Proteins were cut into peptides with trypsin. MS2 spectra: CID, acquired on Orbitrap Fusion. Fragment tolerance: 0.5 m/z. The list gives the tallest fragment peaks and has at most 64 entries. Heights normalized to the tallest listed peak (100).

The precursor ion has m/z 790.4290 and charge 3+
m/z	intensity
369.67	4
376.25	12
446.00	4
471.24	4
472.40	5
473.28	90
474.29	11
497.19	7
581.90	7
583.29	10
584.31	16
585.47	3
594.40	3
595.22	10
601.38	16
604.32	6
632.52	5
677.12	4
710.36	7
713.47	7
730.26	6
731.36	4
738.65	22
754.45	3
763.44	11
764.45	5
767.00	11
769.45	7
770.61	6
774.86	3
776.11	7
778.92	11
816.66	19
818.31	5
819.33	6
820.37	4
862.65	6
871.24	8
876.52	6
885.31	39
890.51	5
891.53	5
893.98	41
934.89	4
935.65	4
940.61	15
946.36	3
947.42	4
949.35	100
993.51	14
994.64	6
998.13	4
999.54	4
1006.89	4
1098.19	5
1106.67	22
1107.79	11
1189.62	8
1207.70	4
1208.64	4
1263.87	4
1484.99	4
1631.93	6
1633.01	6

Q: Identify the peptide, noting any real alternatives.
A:
1. [+229.1629]-QLYEMVLTYNFHQPK[+229.1629] (confidence 99%)

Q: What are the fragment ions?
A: 376.25 y1 | 473.28 y2 | 601.38 y3 | 369.67 y4(2+) | 999.54 y6 | 581.90 y7(2+) | 632.52 y8(2+) | 738.65 y10(2+) | 471.24 b2 | 763.44 b4 | 993.51 b6 | 1106.67 b7 | 1207.70 b8 | 604.32 b8(2+) | 1631.93 b11 | 816.66 b11(2+) | 949.35 b13(2+) | 583.29 y3-H2O | 584.31 y3-NH3 | 1189.62 b8-H2O | 595.22 b8-H2O(2+) | 885.31 b12(2+) or y5 | 474.29 y2 13C | 585.47 y3-NH3 13C | 764.45 b4 13C | 994.64 b6 13C | 1107.79 b7 13C | 1208.64 b8 13C | 1633.01 b11 13C

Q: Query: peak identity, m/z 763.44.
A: At m/z 763.44 the ion is b4, which denotes the first 4 residues (QLYE), charge 1+.

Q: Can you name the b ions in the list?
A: b2, b4, b6, b7, b8, b11 and b13.

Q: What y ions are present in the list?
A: y1, y2, y3, y4, y6, y7, y8 and y10.

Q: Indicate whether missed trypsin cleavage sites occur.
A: No site was missed.